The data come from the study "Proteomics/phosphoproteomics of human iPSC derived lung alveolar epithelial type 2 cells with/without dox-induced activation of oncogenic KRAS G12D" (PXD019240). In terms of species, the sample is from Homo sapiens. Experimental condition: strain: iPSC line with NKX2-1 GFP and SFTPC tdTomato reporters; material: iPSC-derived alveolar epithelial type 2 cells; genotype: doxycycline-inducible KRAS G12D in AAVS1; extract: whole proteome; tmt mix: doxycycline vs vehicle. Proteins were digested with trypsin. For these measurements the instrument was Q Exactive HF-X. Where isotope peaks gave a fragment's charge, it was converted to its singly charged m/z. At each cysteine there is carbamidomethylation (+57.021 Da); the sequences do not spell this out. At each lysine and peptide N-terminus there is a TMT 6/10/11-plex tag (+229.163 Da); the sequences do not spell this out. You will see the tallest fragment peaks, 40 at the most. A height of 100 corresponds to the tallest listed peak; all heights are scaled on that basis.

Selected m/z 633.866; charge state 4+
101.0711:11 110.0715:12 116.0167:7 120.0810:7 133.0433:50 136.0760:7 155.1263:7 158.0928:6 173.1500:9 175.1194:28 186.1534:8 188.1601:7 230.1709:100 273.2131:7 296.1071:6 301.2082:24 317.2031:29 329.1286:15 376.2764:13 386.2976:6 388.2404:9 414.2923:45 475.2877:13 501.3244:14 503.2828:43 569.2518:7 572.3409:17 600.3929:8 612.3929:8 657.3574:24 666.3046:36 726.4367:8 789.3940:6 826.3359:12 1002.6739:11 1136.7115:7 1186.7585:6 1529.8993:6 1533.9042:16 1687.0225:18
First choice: ALPTNCLSEEEVAKKR
Assignment confidence: good, 90%
Mods: only the fixed ones | Elemental formula: C101[13C]12H193N26[15N]3O33S | Intensity explained: 44% | Backbone bonds with an ion: 6 of 15 | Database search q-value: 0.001 | Species: Homo sapiens | Order taken from the database: P3-T4, C6-L7, S8-K15
Fragment matches: intact tag at 230.1709 | Imm-C(cam) at 133.0433 | b2 at 414.2923 | y1 at 175.1194 | b1 at 301.2082 | y9 at 1533.9042 | b5 at 726.4367 | b4 at 612.3929 | a1 at 273.2131 | a2 at 386.2976 | y1-NH3 at 158.0928